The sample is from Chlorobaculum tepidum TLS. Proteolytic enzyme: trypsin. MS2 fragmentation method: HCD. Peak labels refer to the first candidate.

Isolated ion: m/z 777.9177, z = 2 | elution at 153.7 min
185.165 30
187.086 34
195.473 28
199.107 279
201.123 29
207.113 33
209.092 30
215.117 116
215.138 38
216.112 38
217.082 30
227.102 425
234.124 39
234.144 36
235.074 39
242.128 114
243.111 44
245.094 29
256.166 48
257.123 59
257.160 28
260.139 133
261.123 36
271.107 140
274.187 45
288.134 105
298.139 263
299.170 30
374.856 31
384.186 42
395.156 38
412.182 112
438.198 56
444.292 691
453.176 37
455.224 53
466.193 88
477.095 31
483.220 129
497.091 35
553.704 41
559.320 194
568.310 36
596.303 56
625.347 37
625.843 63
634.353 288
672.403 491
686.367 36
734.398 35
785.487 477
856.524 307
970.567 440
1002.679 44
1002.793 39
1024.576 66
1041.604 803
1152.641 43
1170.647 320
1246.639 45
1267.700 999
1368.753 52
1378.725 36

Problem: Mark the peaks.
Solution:
mz,ion
274.19,y2 +VR
444.29,y4 +GI
559.32,y5 +D
672.40,y6 +L
785.49,y7 +I
856.52,y8 +A
970.57,y9 +N
1041.60,y10 +A
1170.65,y11 +E
1267.70,y12 +P
634.35,y12²⁺
1368.75,y13 +T
288.13,b2 +WT
257.16,y2-NH3
1024.58,y10-NH3
1152.64,y11-H2O
625.35,y12-H2O²⁺
625.84,y12-NH3²⁺
260.14,a2
199.11,internal TP
209.09,internal PE-H2O
227.10,internal PE
257.12,internal ANA
298.14,internal PEA
299.17,internal NAI
412.18,internal PEAN
483.22,internal PEANA
596.30,internal PEANAI

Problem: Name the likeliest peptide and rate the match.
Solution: {"WTPEANAILDGIVR": "99%"}

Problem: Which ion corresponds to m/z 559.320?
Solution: m/z 559.320 is assigned as y5, that is, the last 5 residues (DGIVR), charge 1+.